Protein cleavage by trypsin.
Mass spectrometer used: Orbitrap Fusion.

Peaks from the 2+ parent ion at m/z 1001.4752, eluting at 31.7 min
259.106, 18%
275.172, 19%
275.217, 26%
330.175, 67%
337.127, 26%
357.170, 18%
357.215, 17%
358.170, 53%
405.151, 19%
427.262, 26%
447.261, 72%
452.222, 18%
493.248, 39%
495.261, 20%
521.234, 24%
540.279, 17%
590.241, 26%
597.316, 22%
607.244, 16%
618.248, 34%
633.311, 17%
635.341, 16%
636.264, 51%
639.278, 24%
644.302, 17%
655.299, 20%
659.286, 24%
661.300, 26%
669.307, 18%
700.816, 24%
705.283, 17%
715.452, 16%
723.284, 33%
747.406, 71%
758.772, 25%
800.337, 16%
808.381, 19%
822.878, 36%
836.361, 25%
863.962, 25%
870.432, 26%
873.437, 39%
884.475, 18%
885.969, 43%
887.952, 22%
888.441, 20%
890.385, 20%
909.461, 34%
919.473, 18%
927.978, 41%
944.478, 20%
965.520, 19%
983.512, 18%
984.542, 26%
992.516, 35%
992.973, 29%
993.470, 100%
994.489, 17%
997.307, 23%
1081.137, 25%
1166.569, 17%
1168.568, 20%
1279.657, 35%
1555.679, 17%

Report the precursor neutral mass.
Applying (m/z − 1.00728) × 2 yields 2000.936 Da.

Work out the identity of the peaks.
447.26: y4, 633.31: y6, 909.46: y8, 1166.57: y11, 1279.66: y12, 822.88: y15(2+), 259.11: b3, 358.17: b4, 521.23: b5, 636.26: b6, 723.28: b7, 1555.68: b15, 618.25: b6-18, 705.28: b7-18, 330.18: a4, 992.97: precursor-17(2+)

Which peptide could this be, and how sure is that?
SGNVYDSLGEAYLADGDKK
How sure: almost certain

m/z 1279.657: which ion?
m/z 1279.657: y12, the last 12 residues (LGEAYLADGDKK), charge 1+.

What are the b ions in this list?
b3, b4, b5, b6, b7 and b15.